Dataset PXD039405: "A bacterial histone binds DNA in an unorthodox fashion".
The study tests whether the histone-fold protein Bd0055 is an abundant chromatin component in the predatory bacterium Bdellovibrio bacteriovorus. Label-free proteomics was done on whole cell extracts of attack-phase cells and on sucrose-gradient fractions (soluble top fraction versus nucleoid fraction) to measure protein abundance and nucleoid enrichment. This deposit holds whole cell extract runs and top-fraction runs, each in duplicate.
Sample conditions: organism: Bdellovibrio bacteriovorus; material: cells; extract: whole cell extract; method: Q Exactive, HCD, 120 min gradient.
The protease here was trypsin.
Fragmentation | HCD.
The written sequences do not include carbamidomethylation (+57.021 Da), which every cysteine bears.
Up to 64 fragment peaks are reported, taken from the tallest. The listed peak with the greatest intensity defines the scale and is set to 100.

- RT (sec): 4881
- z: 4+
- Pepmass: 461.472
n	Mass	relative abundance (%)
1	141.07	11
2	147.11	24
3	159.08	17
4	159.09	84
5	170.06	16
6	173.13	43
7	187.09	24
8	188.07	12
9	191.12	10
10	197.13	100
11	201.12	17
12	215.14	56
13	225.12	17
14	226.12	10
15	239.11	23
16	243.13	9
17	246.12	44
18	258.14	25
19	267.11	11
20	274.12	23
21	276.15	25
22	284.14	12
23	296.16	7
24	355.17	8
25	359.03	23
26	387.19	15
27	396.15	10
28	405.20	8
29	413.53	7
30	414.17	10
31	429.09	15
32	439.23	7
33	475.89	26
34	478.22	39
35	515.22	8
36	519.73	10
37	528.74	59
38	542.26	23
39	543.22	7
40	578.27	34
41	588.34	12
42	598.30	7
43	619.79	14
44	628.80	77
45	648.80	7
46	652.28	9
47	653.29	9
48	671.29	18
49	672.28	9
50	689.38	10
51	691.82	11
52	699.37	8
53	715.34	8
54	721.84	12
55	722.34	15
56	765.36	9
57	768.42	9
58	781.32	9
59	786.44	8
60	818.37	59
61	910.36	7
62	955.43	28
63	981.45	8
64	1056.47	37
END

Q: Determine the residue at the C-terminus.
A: It is lysine (K).

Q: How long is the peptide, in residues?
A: Peptide length = 15 residues.

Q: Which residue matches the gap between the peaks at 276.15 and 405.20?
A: Taking the difference yields 129.05, in agreement with glutamate (E), residue mass 129.04.

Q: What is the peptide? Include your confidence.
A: ELASWTVTHFEHEEK, 99%

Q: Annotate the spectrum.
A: internal AS-H2O = 141.07 | y1 = 147.11 | internal AS = 159.08 | imm. W = 159.09 | internal TV-CO = 173.13 | internal TV = 201.12 | a2 = 215.14 | b2-H2O = 225.12 | internal TH = 239.11 | b2 = 243.13 | internal SW-CO = 246.12 | y2-H2O = 258.14 | internal EH = 267.11 | internal SW = 274.12 | y2 = 276.15 | b3-H2O = 296.16 | y3-H2O = 387.19 | internal EHE = 396.15 | y3 = 405.20 | internal HFE = 414.17 | internal TVTH = 439.23 | y7^2 = 478.22 | internal THFE = 515.22 | y8-H2O^2 = 519.73 | y8^2 = 528.74 | y4 = 542.26 | internal FEHE = 543.22 | y9^2 = 578.27 | y10-H2O^2 = 619.79 | y10^2 = 628.80 | y5-H2O = 653.29 | y5 = 671.29 | y11^2 = 721.84 | y11^2 iso1 = 722.34 | y12^2 = 765.36 | y6 = 818.37 | y7 = 955.43 | y8 = 1056.47

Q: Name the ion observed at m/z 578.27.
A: m/z 578.27 is identified as y9^2, representing the last 9 residues (VTHFEHEEK), charge 2+.